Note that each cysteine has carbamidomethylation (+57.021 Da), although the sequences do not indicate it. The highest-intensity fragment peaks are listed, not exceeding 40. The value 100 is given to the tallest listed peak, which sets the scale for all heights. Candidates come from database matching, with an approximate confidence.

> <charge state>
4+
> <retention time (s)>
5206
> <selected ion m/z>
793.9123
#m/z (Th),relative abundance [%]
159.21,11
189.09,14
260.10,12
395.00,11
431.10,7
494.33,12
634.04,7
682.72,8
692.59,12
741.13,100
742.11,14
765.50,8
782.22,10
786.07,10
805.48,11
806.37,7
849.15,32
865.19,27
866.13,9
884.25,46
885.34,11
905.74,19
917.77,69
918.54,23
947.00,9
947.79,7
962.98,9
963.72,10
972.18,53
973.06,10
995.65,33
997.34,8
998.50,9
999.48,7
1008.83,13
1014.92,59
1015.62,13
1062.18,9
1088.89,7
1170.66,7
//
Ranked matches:
#1 MGAYTGPRPFVADLSEPFLGRLPEGPELR (90%)
PTMs: none
Monoisotopic mass: 3171.6175 Da
Matched intensity: 70%
Precursor neutral mass: 3171.620 Da
Assigned peaks:
692.59 y12^2+
741.13 y13^2+
805.48 y14^2+
849.15 y15^2+
905.74 y16^2+
962.98 y17^2+
998.50 y18^2+
865.19 y23^3+
884.25 y24^3+
917.77 y25^3+
972.18 y26^3+
995.65 y27^3+
1014.92 y28^3+
189.09 b2
260.10 b3
682.72 b13^2+
782.22 b15^2+

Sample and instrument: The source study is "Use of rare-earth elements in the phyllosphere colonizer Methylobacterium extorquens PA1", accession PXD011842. The sample derives from Methylorubrum extorquens PA1. Digestion: trypsin. The measurements used Orbitrap Fusion as the mass spectrometer and HCD for fragmentation. Fragments were measured at unit resolution, so match them within 0.5 m/z.